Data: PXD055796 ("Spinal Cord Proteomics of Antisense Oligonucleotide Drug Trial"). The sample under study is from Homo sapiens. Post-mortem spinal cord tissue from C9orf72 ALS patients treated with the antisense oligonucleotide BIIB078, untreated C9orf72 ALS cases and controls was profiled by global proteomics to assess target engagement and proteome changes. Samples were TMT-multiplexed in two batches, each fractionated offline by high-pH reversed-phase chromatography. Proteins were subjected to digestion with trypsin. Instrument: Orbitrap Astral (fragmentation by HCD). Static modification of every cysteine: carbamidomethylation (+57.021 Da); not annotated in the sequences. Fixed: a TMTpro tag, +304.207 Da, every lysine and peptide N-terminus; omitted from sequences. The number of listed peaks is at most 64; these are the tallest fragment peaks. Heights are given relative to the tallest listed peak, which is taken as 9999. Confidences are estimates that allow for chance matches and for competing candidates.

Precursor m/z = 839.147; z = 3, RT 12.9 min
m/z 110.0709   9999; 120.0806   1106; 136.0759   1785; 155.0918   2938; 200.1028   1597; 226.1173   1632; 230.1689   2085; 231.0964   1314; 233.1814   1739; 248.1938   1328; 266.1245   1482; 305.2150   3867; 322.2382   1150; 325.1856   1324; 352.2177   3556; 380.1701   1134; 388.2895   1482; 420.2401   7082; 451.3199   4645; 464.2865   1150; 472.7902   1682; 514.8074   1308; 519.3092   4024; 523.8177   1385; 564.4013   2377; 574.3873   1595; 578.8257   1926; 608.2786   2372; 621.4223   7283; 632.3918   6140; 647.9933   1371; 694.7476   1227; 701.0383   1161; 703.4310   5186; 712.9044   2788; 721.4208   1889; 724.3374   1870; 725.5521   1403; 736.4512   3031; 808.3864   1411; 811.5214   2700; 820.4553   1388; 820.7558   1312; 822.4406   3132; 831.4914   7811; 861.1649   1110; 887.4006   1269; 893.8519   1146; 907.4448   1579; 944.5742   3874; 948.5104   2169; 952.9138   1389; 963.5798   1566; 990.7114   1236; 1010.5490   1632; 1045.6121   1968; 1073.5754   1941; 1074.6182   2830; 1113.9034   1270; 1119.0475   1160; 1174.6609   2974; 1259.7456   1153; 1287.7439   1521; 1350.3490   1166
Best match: DVLAQITELHQNLDGLK [99%]
Calculated monoisotopic mass: 2514.4303 Da; Backbone bonds with an ion: 15 of 16; Protein's organism: Homo sapiens
Ions assigned:
imm. H	110.07
AQ internal	200.10
TE internal	231.10
HQ internal	266.12
tag ion	305.22
b1	420.24
y1	451.32
b2	519.31
y2	564.40
y3	621.42
b3	632.39
b4	703.43
b10^2+	712.90
y4	736.45
b5	831.49
b6	944.57
y6	963.58
b7	1045.61
y7-NH3	1074.62
b8	1174.66
a9	1259.75
b9	1287.74